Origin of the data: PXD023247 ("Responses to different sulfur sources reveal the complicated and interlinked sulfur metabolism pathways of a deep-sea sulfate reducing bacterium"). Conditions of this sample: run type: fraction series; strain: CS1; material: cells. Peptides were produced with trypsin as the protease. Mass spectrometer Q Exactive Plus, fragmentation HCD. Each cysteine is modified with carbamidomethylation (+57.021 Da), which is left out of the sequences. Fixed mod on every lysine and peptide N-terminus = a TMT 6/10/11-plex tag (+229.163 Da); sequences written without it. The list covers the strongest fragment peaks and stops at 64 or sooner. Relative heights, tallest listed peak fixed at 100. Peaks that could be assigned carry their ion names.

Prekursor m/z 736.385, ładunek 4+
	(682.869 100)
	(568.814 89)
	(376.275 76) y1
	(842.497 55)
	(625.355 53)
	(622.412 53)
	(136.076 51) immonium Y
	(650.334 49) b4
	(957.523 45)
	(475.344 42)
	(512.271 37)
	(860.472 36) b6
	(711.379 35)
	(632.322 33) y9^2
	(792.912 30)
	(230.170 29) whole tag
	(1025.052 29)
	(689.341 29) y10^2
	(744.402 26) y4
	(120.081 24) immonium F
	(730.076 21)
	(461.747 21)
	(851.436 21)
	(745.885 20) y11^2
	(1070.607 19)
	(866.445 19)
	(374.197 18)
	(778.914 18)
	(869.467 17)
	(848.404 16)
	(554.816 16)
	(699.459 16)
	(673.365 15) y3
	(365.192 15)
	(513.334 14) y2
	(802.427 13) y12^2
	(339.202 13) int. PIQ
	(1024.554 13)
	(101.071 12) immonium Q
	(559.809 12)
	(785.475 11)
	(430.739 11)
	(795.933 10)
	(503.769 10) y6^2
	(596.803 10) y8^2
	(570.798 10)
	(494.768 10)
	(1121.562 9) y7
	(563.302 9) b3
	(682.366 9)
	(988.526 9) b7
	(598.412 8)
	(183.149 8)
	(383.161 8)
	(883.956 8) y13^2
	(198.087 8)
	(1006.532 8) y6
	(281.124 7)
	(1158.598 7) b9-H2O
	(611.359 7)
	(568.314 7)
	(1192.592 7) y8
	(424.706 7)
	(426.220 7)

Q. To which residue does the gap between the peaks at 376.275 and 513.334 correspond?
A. A residue mass of 137.059, that of histidine (H), matches the observed gap of 137.059.

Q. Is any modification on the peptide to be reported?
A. The answer is no.

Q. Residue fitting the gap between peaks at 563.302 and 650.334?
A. Subtraction gives 87.032, which matches the residue mass of serine (S) (87.032).

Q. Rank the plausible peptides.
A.
1. FGESPIQSTYLINAADYVACHK (almost certain, 99%)

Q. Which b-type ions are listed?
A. b3, b4, b6 and b7.